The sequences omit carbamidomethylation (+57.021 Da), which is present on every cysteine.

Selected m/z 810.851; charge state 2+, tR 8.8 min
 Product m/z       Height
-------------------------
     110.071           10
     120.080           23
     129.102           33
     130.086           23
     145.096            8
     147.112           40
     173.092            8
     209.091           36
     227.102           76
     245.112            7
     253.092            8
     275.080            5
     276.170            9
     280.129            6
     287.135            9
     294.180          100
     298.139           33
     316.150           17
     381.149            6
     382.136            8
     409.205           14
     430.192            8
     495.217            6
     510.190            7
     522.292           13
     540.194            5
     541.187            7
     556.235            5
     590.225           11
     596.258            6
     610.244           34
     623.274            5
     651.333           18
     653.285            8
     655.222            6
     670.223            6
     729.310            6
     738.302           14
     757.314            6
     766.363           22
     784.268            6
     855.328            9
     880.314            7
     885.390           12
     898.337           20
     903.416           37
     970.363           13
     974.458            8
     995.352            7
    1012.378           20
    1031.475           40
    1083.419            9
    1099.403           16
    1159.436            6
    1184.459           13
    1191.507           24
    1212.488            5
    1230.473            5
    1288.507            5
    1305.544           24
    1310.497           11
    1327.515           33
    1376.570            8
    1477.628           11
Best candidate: [+42.0106]-TTANCGAHDELDFK
Probability: 99%
Calculated monoisotopic mass: 1619.6886 Da; Cleavages seen: 13 of 13
Ion assignments: 294.18 y2; 227.10 b2-H2O; 147.11 y1; 1031.48 y9; 903.42 y7; 129.10 y1-H2O; 298.14 b3-H2O; 1327.52 b12; 1305.54 y11; 1191.51 y10; 130.09 y1-NH3; 120.08 imm F; 766.36 y6; 651.33 y5; 316.15 b3; 1099.40 b10; 409.21 y3; 970.36 b9; 522.29 y4; 1310.50 b12-NH3; 590.23 b5; 1477.63 y13; 110.07 imm H; 855.33 b8; 276.17 y2-H2O; 287.14 int. TAN; 253.09 int. HD; 173.09 int. TA; 430.19 b4; 653.29 y11(2+); 145.10 int. TA-CO; 382.14 int. HDE; 974.46 y8; 1376.57 y12; 245.11 b2; 381.15 int. GAHD; 495.22 int. HDEL; 596.26 y10(2+); 1288.51 y11-NH3; 275.08 int. NC; 1212.49 b11

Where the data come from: The protease used was trypsin. The instrument in this experiment was Orbitrap Fusion Lumos.